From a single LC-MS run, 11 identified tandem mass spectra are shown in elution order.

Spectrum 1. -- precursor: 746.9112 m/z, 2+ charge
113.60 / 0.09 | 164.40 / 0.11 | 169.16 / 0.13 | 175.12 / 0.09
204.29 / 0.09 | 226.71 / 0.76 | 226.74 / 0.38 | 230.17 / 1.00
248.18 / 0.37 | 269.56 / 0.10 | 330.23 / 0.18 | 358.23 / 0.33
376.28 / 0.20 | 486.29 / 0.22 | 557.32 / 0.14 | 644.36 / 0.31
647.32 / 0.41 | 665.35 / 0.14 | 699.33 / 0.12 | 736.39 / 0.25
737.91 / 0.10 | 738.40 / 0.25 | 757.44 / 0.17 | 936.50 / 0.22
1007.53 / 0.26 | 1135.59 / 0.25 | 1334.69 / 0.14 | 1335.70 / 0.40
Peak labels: intact tag (230.17) | y3-H2O (647.32) | b1 (358.23) | b4 (644.36) | y7 (1007.53) | y4 (736.39) | p-NH3^2+ (738.40) | y8 (1135.59) | y6 (936.50) | b2 (486.29) | y1 (376.28) | a1 (330.23) | b5 (757.44) | b3 (557.32) | y3 (665.35) | p-H2O^2+ (737.91)
Potential peptides:
#1 (tmt)-QQASIAC(cam)EK(tmt)	99%

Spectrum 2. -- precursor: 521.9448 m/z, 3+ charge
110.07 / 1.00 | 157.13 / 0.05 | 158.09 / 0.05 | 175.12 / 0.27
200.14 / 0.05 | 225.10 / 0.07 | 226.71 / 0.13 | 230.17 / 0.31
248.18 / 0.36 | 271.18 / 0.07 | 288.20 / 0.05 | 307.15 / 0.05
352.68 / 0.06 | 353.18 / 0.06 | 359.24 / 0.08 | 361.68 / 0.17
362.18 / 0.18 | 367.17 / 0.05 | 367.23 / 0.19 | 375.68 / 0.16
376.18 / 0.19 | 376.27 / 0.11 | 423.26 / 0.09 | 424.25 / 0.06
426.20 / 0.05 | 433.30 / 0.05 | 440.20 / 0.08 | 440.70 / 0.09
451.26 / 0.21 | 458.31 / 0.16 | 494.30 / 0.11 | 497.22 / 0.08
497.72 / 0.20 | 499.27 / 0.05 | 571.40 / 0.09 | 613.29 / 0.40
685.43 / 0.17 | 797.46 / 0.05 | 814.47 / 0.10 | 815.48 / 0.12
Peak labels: imm H (110.07) | b3 (613.29) | intact tag (230.17) | y1 (175.12) | b1 (367.23) | y6 (685.43) | b4^2+ (375.68) | y4 (458.31) | y7 (814.47) | y5 (571.40) | b6^2+ (497.22) | b5^2+ (440.20) | y3 (359.24) | y2-NH3 (271.18) | y1-NH3 (158.09) | b3^2+ (307.15) | y2 (288.20)
Potential peptides:
#1 (tmt)-HMDHENIVAIR	99%

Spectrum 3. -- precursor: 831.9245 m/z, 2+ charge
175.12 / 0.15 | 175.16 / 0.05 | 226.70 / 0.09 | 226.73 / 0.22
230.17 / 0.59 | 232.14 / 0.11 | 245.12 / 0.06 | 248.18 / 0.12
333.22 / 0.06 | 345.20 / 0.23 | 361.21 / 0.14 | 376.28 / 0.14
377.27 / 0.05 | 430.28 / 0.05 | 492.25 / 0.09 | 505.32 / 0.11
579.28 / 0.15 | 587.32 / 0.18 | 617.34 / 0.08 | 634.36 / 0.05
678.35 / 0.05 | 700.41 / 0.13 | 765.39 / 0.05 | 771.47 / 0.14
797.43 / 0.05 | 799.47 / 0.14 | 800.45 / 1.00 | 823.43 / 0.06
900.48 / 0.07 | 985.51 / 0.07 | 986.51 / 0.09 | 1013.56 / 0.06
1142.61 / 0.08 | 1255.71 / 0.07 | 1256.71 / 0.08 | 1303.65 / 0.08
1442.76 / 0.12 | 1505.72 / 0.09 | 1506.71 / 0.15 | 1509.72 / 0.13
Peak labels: intact tag (230.17) | b3 (579.28) | b1 (361.21) | y1 (376.28) | y2 (505.32) | b2 (492.25) | y3-NH3 (617.34) | y6 (985.51) | a1 (333.22) | p-NH3^2+ (823.43) | y1 isotope (377.27) | b4 (678.35) | y3 (634.36) | b5 (765.39) | y4 (797.43)
Potential peptides:
#1 (tmt)-MMSVSTYEEK(tmt)	99%

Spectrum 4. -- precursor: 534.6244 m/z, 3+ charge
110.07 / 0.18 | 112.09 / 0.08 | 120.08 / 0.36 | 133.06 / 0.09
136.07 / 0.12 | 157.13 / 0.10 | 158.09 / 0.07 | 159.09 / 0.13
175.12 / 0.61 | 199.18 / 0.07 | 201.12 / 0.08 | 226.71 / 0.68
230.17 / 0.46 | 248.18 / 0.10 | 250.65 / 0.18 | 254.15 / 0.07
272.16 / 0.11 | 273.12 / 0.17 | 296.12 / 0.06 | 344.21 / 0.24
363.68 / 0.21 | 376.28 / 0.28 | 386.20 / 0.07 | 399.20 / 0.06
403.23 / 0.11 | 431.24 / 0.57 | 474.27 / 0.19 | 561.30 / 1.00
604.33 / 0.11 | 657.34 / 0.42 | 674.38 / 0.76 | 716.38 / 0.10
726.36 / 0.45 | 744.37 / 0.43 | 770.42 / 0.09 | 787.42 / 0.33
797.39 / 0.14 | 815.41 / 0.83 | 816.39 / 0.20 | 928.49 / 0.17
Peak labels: y5 (561.30) | b6 (815.41) | y6 (674.38) | y1 (175.12) | b2 (431.24) | intact tag (230.17) | b5-H2O (726.36) | b5 (744.37) | b4 (657.34) | b1 (344.21) | y4 (474.27) | b7 (928.49) | y2-NH3 (273.12) | b6-H2O (797.39) | SAI internal (272.16) | a5 (716.38) | imm R-NH3 (112.09) | IS internal (201.12) | y3-NH3 (386.20) | SAI-H2O internal (254.15) | y1-NH3 (158.09)
Potential peptides:
#1 (tmt)-NSPESAIISAIDR	99%

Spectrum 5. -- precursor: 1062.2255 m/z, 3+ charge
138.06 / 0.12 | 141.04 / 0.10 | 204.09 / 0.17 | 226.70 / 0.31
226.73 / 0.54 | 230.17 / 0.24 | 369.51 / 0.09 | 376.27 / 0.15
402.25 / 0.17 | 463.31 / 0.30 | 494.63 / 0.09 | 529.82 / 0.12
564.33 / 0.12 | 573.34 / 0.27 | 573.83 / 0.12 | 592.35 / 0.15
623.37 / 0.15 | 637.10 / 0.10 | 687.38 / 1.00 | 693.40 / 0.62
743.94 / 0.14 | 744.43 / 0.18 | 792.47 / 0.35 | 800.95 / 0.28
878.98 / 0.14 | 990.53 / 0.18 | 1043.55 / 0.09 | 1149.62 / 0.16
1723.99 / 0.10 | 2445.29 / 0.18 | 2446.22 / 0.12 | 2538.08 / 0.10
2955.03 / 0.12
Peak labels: b9^2+ (687.38) | y4 (693.40) | y5 (792.47) | y2 (463.31) | b11^2+ (800.95) | b7^2+ (573.34) | intact tag (230.17) | b10^2+ isotope (744.43) | b3^2+ (402.25) | y8 (1149.62) | y3 (592.35) | y1 (376.27) | b13-H2O^2+ (878.98) | b10^2+ (743.94) | b7-H2O^2+ (564.33) | b6^2+ (529.82)
Potential peptides:
#1 (tmt)-K(tmt)SEPSASVELNSSNFDELVTESK(tmt)	99%

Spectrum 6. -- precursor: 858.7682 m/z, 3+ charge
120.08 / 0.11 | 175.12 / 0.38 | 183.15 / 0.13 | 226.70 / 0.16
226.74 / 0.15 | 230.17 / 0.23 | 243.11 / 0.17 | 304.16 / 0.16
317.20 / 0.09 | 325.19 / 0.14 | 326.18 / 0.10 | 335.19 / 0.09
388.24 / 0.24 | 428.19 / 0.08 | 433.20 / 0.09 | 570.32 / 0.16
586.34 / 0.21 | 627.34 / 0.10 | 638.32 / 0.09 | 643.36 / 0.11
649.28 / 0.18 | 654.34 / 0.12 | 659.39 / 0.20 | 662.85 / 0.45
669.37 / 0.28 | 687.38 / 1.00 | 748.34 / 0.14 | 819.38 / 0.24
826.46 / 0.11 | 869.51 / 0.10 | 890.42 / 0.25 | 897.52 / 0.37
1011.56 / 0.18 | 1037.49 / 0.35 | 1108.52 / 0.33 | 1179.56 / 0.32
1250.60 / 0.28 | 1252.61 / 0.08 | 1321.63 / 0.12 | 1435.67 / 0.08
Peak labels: b5 (687.38) | y1 (175.12) | b7 (897.52) | y9 (1037.49) | y10 (1108.52) | y11 (1179.56) | y12 (1250.60) | b5-H2O (669.37) | y8 (890.42) | b2 (388.24) | y7 (819.38) | intact tag (230.17) | b4 (586.34) | a5 (659.39) | b8 (1011.56) | y5 (649.28) | NQ internal (243.11) | y2 (304.16) | y6 (748.34) | PIN internal (325.19) | y13 (1321.63) | imm F (120.08) | b1 (317.20) | y3 (433.20) | PINQNA internal (638.32) | y14 (1435.67) | NQNA internal (428.19)
Potential peptides:
#1 (tmt)-SAPTTPINQNAAAAFAAVSEEER	99%

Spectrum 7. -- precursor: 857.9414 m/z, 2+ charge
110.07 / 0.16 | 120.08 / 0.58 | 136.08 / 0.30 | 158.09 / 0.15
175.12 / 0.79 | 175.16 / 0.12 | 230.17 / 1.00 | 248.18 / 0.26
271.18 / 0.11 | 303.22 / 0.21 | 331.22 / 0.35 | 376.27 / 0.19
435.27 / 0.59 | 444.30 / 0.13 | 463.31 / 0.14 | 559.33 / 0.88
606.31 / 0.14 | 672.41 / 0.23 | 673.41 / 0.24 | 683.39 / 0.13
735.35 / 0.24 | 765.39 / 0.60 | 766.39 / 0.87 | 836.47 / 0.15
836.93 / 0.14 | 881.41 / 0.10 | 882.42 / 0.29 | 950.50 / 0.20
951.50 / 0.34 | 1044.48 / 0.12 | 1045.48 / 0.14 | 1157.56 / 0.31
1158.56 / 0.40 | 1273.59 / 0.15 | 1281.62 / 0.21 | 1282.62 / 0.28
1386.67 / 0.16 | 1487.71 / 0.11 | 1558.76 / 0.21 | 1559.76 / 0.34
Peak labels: intact tag (230.17) | b3 (559.33) | y1 (175.12) | y7 (765.39) | y3 (435.27) | imm F (120.08) | b1 (331.22) | imm Y (136.08) | b4 (672.41) | a1 (303.22) | b6 (950.50) | y1-NH3 (158.09) | b2 (444.30) | y2-NH3 (271.18)
Potential peptides:
#1 (tmt)-TLDIYDGTGDFLR	99%

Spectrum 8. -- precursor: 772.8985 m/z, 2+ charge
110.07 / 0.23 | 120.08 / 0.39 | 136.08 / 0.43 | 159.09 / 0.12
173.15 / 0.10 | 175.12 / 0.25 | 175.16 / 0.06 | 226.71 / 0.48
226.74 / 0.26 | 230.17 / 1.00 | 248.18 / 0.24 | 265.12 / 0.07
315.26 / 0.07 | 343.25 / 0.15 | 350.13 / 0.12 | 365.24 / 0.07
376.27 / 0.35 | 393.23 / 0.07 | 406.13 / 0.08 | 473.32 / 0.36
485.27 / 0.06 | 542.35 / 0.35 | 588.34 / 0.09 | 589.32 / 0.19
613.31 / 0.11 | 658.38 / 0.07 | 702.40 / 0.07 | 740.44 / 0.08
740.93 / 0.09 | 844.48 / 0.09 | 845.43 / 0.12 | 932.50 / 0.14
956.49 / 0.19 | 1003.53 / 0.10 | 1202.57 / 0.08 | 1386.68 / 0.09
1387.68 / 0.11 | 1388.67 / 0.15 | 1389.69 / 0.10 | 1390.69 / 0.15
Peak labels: intact tag (230.17) | imm Y (136.08) | imm F (120.08) | y1 (175.12) | b3 (589.32) | y8 (956.49) | b1 (343.25) | b6 (932.50) | y5 (613.31) | b7 (1003.53) | y10 (1202.57) | b4 (702.40) | a1 (315.26)
Potential peptides:
#1 (tmt)-LMDITEAFGYR	99%

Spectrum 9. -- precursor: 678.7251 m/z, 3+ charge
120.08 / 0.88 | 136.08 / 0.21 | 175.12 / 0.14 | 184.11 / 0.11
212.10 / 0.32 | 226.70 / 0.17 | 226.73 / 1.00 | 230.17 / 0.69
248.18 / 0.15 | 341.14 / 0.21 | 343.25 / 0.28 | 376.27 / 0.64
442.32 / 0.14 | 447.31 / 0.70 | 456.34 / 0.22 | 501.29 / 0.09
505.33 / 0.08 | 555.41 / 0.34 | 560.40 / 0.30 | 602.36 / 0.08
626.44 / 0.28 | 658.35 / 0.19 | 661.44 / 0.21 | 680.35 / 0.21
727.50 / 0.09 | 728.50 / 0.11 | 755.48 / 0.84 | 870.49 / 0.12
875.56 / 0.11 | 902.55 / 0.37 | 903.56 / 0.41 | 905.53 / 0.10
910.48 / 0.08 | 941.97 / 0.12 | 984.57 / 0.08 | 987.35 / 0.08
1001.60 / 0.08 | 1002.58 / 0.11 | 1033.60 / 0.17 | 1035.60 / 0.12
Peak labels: imm F (120.08) | b5 (755.48) | y2 (447.31) | intact tag (230.17) | y1 (376.27) | b6 isotope (903.56) | b6 (902.55) | b3 (555.41) | PN internal (212.10) | y3 (560.40) | b1 (343.25) | b4 (626.44) | b2 (456.34) | y4 (661.44) | PNE internal (341.14) | b7 (1033.60) | PN-CO internal (184.11) | a5 (727.50) | y7^2+ (501.29) | y7 (1001.60) | y7-NH3 (984.57)
Potential peptides:
#1 (tmt)-LLVAEFMPNETLAK(tmt)	99%

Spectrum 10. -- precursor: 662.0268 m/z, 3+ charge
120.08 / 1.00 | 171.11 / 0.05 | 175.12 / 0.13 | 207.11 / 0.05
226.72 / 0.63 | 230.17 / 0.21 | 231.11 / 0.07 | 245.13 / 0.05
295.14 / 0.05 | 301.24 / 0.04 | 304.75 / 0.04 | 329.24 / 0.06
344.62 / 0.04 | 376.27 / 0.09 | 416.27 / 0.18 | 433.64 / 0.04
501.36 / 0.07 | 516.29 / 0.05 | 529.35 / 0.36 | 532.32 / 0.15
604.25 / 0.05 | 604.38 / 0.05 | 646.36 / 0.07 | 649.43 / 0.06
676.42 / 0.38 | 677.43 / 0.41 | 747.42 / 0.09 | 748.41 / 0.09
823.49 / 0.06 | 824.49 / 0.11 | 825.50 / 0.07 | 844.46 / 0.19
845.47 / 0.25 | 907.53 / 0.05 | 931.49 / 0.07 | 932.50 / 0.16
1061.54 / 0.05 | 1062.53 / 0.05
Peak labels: imm F (120.08) | b4 (676.42) | b3 (529.35) | intact tag (230.17) | y7 (844.46) | b2 (416.27) | y4 (532.32) | y1 (175.12) | y6 (747.42) | y5 (646.36) | a3 (501.36) | y8 (931.49) | b5 (823.49) | b1 (329.24) | PF internal (245.13) | FF internal (295.14) | a1 (301.24)
Potential peptides:
#1 (tmt)-VSLFFTESPTNPFLR	99%

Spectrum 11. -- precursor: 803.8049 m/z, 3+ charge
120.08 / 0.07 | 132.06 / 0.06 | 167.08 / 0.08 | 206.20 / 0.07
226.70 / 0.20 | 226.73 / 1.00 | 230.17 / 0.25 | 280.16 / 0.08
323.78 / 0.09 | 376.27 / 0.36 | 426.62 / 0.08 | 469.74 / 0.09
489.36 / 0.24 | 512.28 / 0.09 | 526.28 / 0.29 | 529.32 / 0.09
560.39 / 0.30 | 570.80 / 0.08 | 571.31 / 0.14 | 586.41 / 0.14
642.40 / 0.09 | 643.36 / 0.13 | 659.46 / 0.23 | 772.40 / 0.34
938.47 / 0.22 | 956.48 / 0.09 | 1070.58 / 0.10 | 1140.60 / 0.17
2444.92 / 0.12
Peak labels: y1 (376.27) | b5 (772.40) | y3 (560.39) | intact tag (230.17) | y2 (489.36) | y4 (659.46) | b7-H2O (938.47) | b9 (1140.60) | b4 (643.36) | b7 (956.48)
Potential peptides:
#1 (tmt)-NLADEPSLAVAVNNLVALK(tmt)	90%

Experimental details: Origin (species): Arabidopsis thaliana. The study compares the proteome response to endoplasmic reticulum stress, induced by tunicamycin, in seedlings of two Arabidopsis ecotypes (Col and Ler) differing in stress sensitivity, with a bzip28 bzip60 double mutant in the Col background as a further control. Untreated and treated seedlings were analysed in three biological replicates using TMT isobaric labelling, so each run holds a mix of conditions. Enzyme used for proteolysis: trypsin. Note that the data were acquired on Q Exactive with HCD fragmentation.